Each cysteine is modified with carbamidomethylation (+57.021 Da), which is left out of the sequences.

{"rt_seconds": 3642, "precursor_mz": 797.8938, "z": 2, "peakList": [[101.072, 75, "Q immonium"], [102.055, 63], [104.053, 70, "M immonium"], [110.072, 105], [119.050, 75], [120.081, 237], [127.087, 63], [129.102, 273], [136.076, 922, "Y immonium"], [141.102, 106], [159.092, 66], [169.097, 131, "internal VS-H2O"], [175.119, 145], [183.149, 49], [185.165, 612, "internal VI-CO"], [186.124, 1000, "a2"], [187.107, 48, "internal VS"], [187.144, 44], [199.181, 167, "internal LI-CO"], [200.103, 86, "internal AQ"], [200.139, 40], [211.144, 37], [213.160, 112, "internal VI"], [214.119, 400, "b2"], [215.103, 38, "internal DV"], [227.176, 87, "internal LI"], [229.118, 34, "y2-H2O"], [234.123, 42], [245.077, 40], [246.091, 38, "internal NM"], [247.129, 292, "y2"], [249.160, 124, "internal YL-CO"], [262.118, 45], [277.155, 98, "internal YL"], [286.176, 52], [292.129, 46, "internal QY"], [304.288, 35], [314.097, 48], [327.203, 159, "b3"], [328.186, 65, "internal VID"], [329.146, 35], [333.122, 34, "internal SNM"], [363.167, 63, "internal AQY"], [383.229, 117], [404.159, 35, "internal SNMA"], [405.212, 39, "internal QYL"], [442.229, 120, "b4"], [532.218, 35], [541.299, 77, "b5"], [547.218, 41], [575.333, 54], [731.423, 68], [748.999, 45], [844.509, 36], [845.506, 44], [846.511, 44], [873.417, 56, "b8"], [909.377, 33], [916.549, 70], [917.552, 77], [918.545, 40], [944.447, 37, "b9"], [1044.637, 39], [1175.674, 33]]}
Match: NVIDVSNMAQYLID
Match confidence: confident
Competing matches: nothing close
Elemental formula: C69H111N17O24S; Share of listed intensity explained: 68%; Backbone bonds with an ion: 7 of 13; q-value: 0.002; Peptide ends: one end was not made by the enzyme; Stretches of unproven order: N1-V2, S6-M8, Q10-L12, I13-D14

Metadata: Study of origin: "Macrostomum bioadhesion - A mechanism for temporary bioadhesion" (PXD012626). The sample under study is from Macrostomum lignano. Protease: trypsin. Spectra from Q Exactive, fragmentation method HCD.